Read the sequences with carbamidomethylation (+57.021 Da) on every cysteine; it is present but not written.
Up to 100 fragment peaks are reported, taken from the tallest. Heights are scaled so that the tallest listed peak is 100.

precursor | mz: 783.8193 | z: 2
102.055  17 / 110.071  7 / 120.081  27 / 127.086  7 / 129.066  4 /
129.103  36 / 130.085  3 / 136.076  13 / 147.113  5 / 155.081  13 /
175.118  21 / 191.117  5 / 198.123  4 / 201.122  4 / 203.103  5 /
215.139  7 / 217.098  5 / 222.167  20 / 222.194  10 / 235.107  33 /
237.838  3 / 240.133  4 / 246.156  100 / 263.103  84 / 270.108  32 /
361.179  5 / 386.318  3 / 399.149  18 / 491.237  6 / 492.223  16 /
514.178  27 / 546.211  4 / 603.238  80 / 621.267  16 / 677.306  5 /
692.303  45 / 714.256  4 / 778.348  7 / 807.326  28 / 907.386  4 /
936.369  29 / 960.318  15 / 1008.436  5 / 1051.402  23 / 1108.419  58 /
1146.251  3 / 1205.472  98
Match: FDVPGDEN[Deamidated]AEMDAR (99%)
Calculated mass: 1565.6304 Da
From protein: Ras GTPase-activating-like protein IQGAP1 (IQGAP1, P46940)
Location: 1369-1382
Taxon: Homo sapiens
Measured neutral mass: 1565.624 Da
Order taken from the database: F1-D2
Peak labels:
| m/z | ion |
|---|---|
| 102.055 | immonium E |
| 120.081 | immonium F |
| 127.086 | internal PG-CO |
| 155.081 | internal PG |
| 175.118 | y1 |
| 235.107 | a2 |
| 246.156 | y2 |
| 263.103 | b2 |
| 270.108 | internal PGD |
| 361.179 | y3 |
| 399.149 | internal PGDE |
| 492.223 | y4 |
| 514.178 | internal PGDEN[Deamidated] |
| 603.238 | y11++ |
| 621.267 | y5 |
| 692.303 | y6 |
| 807.326 | y7 |
| 936.369 | y8 |
| 1051.402 | y9 |
| 1108.419 | y10 |
| 1205.472 | y11 |

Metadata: This one is from Homo sapiens. Experimental condition: material: kidney tissue; method: LC-MS/MS, Q Exactive HF. The proteins had been digested by trypsin. Fragmentation technique: HCD.